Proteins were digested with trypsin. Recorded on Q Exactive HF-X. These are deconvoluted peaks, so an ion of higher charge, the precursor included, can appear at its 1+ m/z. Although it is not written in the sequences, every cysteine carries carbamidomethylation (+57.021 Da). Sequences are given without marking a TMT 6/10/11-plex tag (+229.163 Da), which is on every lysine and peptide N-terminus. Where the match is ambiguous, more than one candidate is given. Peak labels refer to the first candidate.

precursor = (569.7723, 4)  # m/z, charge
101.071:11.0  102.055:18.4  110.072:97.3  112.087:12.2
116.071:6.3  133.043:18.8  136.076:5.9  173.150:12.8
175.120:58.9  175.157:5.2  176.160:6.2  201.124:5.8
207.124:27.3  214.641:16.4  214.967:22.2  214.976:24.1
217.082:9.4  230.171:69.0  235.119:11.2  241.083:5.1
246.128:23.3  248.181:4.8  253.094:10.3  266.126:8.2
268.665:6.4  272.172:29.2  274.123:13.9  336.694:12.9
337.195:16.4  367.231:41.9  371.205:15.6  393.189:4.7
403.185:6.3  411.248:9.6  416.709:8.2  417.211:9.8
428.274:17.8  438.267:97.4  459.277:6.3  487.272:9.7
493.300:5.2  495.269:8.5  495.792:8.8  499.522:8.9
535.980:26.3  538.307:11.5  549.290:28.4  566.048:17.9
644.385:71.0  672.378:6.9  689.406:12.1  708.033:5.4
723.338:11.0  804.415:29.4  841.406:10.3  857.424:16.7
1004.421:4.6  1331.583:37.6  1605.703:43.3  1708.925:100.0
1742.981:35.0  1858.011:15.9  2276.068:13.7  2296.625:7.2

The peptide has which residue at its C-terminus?
Arginine, R.

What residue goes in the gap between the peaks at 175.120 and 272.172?
Observed 97.052, residue mass 97.053, matched to proline (P).

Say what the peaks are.
101.07 imm(Q); 102.06 imm(E); 110.07 imm(H); 112.09 imm(R-NH3); 133.04 imm(C(cam)); 175.12 y1; 214.64 y3(2+); 230.17 intact tag; 272.17 y2; 336.69 b4(2+); 367.23 b1; 411.25 y3-NH3; 416.71 b5(2+); 428.27 y3; 438.27 b2; 644.39 a4; 672.38 b4; 857.42 y7; 1331.58 y11; 2276.07 precursor

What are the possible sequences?
HAPHCLSEEEGEQDRPR
Match confidence: 99%
Competing matches: none

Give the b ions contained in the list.
b1, b2, b4 and b5.